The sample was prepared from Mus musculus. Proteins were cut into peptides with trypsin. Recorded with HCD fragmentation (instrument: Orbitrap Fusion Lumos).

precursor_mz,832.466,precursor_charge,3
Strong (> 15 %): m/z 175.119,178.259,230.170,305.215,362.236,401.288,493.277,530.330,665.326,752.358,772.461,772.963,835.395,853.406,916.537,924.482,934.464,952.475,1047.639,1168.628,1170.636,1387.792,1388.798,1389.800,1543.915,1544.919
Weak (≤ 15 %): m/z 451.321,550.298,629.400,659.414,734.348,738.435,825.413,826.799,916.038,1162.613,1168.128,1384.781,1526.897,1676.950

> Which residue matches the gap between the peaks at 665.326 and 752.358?
The difference is 87.032, which corresponds to serine (S), residue mass 87.032.

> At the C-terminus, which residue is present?
Arginine, written R.

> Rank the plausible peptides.
1. [TMTpro]-GMGDSTVPEQQK[TMTpro]VELLR (prob. 99%)

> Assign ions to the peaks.
175.12 -> y1, 401.29 -> y3, 530.33 -> y4, 629.40 -> y5, 659.41 -> y8^2+, 1543.92 -> y10, 772.46 -> y10^2+, 916.04 -> y13^2+, 362.24 -> b1, 493.28 -> b2, 550.30 -> b3, 665.33 -> b4, 752.36 -> b5, 853.41 -> b6, 952.48 -> b7, 1526.90 -> y10-NH3, 734.35 -> b5-H2O, 835.40 -> b6-H2O, 934.46 -> b7-H2O, 825.41 -> a6, 924.48 -> a7, 305.22 -> cleaved tag, 772.96 -> y10^2+ iso1, 916.54 -> y13^2+ iso1, 1544.92 -> y10 iso1